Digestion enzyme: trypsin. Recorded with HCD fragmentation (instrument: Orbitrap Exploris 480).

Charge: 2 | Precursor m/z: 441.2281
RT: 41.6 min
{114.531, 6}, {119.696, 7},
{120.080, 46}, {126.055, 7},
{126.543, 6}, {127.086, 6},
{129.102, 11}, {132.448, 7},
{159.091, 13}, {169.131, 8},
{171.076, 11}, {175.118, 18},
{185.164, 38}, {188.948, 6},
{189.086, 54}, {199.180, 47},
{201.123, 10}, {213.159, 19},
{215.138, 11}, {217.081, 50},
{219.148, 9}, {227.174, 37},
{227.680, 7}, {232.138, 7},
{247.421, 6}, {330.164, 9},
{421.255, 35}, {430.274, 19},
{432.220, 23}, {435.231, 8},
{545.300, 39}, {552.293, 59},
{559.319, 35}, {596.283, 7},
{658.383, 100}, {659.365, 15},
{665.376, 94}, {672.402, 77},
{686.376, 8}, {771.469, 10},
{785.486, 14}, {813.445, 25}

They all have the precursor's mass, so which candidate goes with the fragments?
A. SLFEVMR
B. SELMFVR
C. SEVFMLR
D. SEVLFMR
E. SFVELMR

B, peptide SELMFVR.

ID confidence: good
Fragment annotation: y1+ 175.118, y3+ 421.255, y4+ 552.293, y5+ 665.376, b2+ 217.081, b3+ 330.164, a2+ 189.086, precursor-H2O++ 432.220, imm. F 120.080